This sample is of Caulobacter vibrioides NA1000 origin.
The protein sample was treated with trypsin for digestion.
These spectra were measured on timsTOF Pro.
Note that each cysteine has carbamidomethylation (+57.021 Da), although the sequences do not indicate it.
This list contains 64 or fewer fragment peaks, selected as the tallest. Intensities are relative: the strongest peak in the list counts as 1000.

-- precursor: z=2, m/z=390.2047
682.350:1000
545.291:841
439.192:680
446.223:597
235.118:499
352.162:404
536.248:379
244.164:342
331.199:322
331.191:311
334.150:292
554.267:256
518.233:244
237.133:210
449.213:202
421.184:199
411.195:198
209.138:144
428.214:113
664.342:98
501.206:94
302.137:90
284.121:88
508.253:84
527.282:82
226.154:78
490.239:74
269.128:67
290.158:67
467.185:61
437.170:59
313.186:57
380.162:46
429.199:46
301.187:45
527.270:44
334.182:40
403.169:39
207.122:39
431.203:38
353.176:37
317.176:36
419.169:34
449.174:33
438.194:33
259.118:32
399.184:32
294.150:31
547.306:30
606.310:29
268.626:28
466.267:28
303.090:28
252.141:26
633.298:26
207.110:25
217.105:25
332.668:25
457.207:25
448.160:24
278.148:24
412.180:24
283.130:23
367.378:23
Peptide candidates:
* PHVDSPK, probability 99%
Precursor mass error: -3.2 ppm
Share of listed intensity explained: 72%
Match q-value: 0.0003
Source protein: Glutamine synthetase (glnA, A0A0H3C9D7)
Cleavage: one end was not made by the enzyme
Order taken from the database: none
Matched peaks: [(207.122, "a2+"), (209.138, "internal-HV-CO"), (217.105, "b2-H2O+"), (226.154, "y2-H2O+"), (235.118, "b2+"), (237.133, "internal-HV"), (244.164, "y2+"), (268.626, "b5++"), (313.186, "y3-H2O+"), (331.199, "y3+"), (334.182, "b3+"), (352.162, "internal-HVD"), (399.184, "internal-VDSP"), (428.214, "y4-H2O+"), (429.199, "y4-NH3+"), (431.203, "b4-H2O+"), (439.192, "internal-HVDS"), (446.223, "y4+"), (449.213, "b4+"), (508.253, "a5+"), (518.233, "b5-H2O+"), (527.282, "y5-H2O+"), (536.248, "b5+"), (545.291, "y5+"), (633.298, "b6+"), (664.342, "y6-H2O+"), (682.350, "y6+")]